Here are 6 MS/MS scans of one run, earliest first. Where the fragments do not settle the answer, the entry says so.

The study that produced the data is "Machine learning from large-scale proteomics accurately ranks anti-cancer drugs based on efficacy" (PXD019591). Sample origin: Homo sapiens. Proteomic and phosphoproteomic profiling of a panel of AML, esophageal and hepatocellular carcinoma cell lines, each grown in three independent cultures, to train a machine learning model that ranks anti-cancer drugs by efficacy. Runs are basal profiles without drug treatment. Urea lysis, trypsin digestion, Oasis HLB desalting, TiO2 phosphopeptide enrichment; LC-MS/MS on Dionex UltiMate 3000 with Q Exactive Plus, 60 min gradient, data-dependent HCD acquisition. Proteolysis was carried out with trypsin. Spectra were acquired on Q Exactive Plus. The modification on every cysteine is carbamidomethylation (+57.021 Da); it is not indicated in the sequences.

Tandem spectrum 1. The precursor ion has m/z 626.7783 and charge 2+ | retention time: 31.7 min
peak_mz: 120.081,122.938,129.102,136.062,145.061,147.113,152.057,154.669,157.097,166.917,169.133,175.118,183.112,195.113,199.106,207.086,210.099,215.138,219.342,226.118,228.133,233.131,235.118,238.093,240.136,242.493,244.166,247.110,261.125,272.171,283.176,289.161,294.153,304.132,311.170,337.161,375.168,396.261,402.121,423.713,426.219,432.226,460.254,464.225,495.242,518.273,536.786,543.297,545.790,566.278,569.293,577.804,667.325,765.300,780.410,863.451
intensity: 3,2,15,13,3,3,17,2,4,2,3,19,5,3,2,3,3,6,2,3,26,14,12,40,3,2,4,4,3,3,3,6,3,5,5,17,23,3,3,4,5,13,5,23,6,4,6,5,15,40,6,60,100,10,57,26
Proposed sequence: AGVM[+15.9949]ITAS[+79.9663]HNR (prob. 0.99)
Error: -0.9 ppm | Stretches of unproven order: A1-V3, T6-S8
Marked peaks: internal-GV-28 129.102, internal-GV 157.097, y1 175.118, internal-IT 215.138, b3 228.133, internal-M[+15.9949]I-28 233.131, internal-VM[+15.9949] 247.110, internal-M[+15.9949]I 261.125, y2 289.161, internal-GVM[+15.9949] 304.132, b4-64 311.170, b4 375.168, y3 426.219, y8-98^2+ 464.225, y4-98 495.242, y5-98 566.278, y6-98 667.325, y6 765.300, y7-98 780.410

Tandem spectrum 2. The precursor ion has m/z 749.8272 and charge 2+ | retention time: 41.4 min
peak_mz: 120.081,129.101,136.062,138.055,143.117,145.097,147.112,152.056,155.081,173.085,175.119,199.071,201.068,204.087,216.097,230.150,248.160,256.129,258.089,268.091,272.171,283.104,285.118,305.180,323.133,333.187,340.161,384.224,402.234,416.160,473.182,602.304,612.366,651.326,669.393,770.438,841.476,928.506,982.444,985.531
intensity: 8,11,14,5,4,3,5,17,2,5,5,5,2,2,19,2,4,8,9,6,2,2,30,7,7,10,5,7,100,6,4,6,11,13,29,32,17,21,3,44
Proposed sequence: TNS[+79.9663]MGSATGPLPGTK (prob. 0.90)
Error: -9.1 ppm | Stretches of unproven order: T1-N2, S3-M4, P10-L11
Marked peaks: y1-18 129.101, y1 147.112, internal-GP 155.081, b2-17 199.071, b2 216.097, y2-18 230.150, y2 248.160, internal-TGP 256.129, b3-98 285.118, y3 305.180, y4-18 384.224, y4 402.234, b4-98 416.160, b5-98 473.182, y6 612.366, y7 669.393, y8 770.438, y9 841.476, y10 928.506, y11 985.531

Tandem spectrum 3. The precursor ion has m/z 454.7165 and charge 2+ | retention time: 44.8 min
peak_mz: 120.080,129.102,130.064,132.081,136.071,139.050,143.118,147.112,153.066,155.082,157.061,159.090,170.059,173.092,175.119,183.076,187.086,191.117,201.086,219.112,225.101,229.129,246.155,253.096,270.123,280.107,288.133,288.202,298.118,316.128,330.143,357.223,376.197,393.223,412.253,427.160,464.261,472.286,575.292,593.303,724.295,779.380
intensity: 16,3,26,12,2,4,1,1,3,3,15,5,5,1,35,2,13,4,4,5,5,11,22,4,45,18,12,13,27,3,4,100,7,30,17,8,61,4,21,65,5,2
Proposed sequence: EWEAFAR (prob. 0.99)
Error: -0.4 ppm | Stretches of unproven order: none
Marked peaks: immonium F 120.080, immonium W 159.090, internal-EA-28 173.092, y1 175.119, internal-EA-18 183.076, internal-AF-28 191.117, internal-EA 201.086, internal-AF 219.112, y2-17 229.129, y2 246.155, a2 288.133, b2-18 298.118, b2 316.128, y3-17 376.197, y3 393.223, b3-18 427.160, y4 464.261, y5-18 575.292, y5 593.303, y6 779.380

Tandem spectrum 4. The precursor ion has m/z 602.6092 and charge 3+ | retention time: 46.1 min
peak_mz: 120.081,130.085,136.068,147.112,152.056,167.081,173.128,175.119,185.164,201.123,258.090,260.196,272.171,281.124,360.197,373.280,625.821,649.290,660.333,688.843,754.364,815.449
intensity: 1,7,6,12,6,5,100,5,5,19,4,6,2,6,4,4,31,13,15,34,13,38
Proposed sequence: SIMGS[+79.9663]PNSHPSEELLK (prob. 0.98)
Error: -0.5 ppm | Stretches of unproven order: S1-I2, M3-S5, P6-H9, P10-E13
Marked peaks: y1-17 130.085, y1 147.112, a2 173.128, b2 201.123, y2 260.196, y3 373.280, y11^2+ 625.821, y12-98^2+ 660.333, y13-98^2+ 688.843, y14-98^2+ 754.364, y7 815.449

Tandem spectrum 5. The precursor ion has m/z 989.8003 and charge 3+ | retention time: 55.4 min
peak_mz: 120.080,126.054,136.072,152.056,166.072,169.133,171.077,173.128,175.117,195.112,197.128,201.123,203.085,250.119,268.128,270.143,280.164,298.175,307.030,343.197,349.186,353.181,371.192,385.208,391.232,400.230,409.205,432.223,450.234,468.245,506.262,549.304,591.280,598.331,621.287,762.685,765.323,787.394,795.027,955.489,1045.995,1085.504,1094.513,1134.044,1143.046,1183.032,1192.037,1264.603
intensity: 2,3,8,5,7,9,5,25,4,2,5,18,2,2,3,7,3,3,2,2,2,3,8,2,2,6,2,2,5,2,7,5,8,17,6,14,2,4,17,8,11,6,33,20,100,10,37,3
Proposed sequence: TVSTPVPPPVDDTWLQSASSHS[+79.9663]PTPQR (prob. 0.80)
Marked peaks: internal-PV-28 169.133, a2 173.128, y1 175.117, internal-PP 195.112, internal-PV 197.128, b2 201.123, b3-18 270.143, internal-TPV-18 280.164, internal-TPV 298.175, b4-18 371.192, internal-VSTP 385.208, internal-PVPP 391.232, y3 400.230, internal-PPVD 409.205, b5-18 468.245, internal-PPPVD 506.262, y5 598.331, internal-PPPVDD 621.287, y6 765.323, y19-98^2+ 1045.995, y20-98^2+ 1094.513, y21-98^2+ 1143.046, y21-18^2+ 1183.032, y21^2+ 1192.037, y12-98 1264.603

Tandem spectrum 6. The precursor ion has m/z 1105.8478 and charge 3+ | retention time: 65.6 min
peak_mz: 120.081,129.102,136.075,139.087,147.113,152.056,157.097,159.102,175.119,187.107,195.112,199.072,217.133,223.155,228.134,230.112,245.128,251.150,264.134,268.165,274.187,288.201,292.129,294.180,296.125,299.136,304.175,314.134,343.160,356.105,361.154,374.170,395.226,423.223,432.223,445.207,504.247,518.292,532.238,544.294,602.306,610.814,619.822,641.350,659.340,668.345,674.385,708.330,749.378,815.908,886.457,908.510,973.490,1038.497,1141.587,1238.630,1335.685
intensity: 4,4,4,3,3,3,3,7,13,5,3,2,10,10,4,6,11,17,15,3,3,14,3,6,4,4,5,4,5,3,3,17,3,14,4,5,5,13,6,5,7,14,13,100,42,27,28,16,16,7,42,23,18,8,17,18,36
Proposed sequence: SVVQDEEVGLPFEASPES[+79.9663]PPPASPDGVTEIR (prob. 0.55); or SVVQDEEVGLPFEAS[+79.9663]PESPPPASPDGVTEIR (prob. 0.25); or S[+79.9663]VVQDEEVGLPFEASPESPPPASPDGVTEIR (prob. 0.05)
These differ only in where the modification sits.
Marked peaks (top candidate): immonium F 120.081, internal-VG-28 129.102, internal-VG 157.097, y1 175.119, b2 187.107, internal-PP 195.112, internal-PF-28 217.133, internal-VQ 228.134, internal-PF 245.128, b3-18 268.165, y2 288.201, internal-SPE-18 296.125, internal-SPE 314.134, internal-VQD 343.160, internal-PFE 374.170, internal-PFEA 445.207, y4 518.292, internal-PFEAS 532.238, y12-18^2+ 610.814, y12^2+ 619.822, y13-18^2+ 659.340, y13^2+ 668.345, y6 674.385, y16-98^2+ 815.908, y8 886.457, y9 973.490, b10-18 1038.497, y11 1141.587, y12 1238.630, y13 1335.685